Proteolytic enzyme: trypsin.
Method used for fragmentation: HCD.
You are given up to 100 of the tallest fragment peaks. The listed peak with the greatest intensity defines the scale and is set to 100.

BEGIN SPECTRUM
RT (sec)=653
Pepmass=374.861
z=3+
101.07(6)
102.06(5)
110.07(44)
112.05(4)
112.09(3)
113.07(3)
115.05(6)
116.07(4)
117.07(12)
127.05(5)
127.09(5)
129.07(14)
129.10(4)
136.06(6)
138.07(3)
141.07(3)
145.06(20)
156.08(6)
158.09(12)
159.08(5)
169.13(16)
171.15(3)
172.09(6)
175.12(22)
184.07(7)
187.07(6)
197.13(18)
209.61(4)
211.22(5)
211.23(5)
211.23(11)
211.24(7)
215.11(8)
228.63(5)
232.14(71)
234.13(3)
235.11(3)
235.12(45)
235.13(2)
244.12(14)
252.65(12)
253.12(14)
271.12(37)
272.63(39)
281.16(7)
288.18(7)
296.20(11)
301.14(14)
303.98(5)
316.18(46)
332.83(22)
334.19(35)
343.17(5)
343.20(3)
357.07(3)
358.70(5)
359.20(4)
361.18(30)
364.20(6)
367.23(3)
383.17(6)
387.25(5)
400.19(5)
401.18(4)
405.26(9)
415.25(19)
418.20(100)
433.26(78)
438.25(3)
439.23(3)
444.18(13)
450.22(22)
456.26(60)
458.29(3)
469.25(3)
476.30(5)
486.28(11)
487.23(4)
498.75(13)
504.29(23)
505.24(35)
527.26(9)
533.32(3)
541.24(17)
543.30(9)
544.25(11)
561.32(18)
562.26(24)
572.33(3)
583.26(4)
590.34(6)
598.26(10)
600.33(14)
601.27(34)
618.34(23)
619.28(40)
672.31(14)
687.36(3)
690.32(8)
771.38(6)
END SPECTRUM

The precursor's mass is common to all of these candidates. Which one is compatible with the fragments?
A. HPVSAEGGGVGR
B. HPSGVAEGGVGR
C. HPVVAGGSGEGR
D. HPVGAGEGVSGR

Option C: HPVVAGGSGEGR.

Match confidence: 99%
Labelled peaks:
175.12	y1+
232.14	y2+
361.18	y3+
418.20	y4+
209.61	y4++
505.24	y5+
253.12	y5++
562.26	y6+
619.28	y7+
690.32	y8+
235.12	b2+
334.19	b3+
433.26	b4+
504.29	b5+
252.65	b5++
561.32	b6+
281.16	b6++
618.34	b7+
158.09	y1-NH3+
215.11	y2-NH3+
343.17	y3-H2O+
172.09	y3-H2O++
400.19	y4-H2O+
401.18	y4-NH3+
487.23	y5-H2O+
244.12	y5-H2O++
544.25	y6-H2O+
272.63	y6-H2O++
601.27	y7-H2O+
301.14	y7-H2O++
672.31	y8-H2O+
771.38	y9-H2O+
316.18	b3-H2O+
415.25	b4-H2O+
486.28	b5-H2O+
543.30	b6-H2O+
600.33	b7-H2O+
687.36	b8-H2O+
405.26	a4+
476.30	a5+
533.32	a6+
590.34	a7+
101.07	internal AG-CO
115.05	internal GG
117.07	internal GS-CO
127.05	internal GS-H2O
129.07	internal AG
145.06	internal GS
159.08	internal GE-CO
169.13	internal PV-CO
187.07	internal GE
197.13	internal PV
296.20	internal PVV
367.23	internal PVVA
102.06	imm. E
110.07	imm. H
112.09	imm. R-NH3